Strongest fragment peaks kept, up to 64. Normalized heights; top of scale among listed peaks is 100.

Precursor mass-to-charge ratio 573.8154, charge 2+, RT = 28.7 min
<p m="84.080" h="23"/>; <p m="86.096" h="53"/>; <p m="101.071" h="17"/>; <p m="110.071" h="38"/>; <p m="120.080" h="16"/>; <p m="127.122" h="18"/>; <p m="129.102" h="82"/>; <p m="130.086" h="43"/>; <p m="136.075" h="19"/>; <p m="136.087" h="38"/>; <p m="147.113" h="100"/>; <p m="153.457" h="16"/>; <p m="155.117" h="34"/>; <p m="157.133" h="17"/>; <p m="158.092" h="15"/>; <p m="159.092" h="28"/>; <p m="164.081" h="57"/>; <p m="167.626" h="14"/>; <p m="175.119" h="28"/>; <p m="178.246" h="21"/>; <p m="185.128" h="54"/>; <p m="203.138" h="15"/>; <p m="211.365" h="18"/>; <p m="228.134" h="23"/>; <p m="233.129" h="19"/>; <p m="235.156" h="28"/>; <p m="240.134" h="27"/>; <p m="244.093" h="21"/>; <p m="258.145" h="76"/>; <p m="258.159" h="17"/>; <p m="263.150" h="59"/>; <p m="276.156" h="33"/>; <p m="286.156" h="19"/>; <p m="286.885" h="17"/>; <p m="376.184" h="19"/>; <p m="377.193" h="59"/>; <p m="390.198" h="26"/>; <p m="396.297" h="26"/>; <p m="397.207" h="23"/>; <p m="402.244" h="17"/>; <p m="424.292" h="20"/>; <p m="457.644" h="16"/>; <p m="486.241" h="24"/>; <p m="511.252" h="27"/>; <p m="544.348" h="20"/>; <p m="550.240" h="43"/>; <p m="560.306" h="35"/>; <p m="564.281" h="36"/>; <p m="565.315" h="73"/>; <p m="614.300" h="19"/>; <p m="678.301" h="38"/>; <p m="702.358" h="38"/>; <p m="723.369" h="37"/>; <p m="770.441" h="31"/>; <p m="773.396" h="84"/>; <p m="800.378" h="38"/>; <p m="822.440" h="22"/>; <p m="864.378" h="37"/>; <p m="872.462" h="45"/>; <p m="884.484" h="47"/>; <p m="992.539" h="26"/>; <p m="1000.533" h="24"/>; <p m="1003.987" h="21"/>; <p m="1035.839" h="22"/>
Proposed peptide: [Delta:H(2)C(2)]-HVNPEVAVQK - fair
Neutral mass: 1145.616 Da
Assigned peaks: 147.11 [y1 +K] | 544.35 [y5] | 770.44 [y7 +PE] | 884.48 [y8 +N] | 164.08 [b1 +[Delta:H(2)C(2)]-H] | 263.15 [b2 +V] | 377.19 [b3 +N] | 702.36 [b6 +PEV] | 773.40 [b7 +A] | 872.46 [b8 +V] | 129.10 [y1-H2O] | 130.09 [y1-NH3] | 258.15 [y2-NH3] | 136.09 [a1] | 235.16 [a2] | 397.21 [int PEVA] | 84.08 [K-NH3 immonium] | 101.07 [Q immonium] | 110.07 [H immonium]

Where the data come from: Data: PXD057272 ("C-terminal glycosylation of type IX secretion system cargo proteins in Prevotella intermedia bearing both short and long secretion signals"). Source organism: Prevotella intermedia ATCC 25611 = DSM 20706. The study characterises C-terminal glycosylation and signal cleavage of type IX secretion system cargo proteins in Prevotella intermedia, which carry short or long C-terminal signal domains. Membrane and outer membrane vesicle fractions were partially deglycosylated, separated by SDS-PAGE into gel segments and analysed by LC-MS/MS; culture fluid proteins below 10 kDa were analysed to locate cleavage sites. Cleavage enzyme: trypsin. Data were collected on Orbitrap Fusion Lumos.